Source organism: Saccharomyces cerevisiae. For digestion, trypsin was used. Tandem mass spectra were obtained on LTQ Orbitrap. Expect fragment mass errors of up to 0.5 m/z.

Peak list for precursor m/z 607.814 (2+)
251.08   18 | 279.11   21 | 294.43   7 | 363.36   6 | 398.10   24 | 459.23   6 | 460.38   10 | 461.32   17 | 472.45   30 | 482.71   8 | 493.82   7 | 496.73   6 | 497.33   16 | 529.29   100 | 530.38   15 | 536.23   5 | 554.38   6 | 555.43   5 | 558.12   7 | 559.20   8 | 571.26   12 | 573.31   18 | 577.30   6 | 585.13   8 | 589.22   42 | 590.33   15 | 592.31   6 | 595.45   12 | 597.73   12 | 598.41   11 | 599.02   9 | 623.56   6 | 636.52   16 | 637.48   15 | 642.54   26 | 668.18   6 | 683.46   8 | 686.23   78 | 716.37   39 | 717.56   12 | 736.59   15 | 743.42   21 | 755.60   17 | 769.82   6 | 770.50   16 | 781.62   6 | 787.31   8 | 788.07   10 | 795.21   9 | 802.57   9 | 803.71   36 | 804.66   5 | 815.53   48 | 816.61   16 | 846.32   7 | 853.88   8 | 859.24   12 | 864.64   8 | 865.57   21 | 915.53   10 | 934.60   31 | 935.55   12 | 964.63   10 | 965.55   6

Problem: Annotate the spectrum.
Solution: 472.45 y4, 529.29 y5 +G, 642.54 y6 +L, 755.60 y7 +L, 915.53 y8 +C(cam), 493.82 y9++ +A, 460.38 b4, 573.31 b5 +L, 686.23 b6 +L, 743.42 b7 +G, 599.02 precursor-H2O++, 530.38 y5 iso1

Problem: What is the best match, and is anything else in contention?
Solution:
1) DLAC(cam)LLGPEAR | 0.99

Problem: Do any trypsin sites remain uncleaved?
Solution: Count: 0.

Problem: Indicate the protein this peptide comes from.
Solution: Protein adenylyltransferase SelO, mitochondrial (FMP40, Q08968), residues 392 to 402.

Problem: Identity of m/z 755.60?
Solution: m/z 755.60 is assigned as y7, that is, the last 7 residues (LLGPEAR), charge 1+.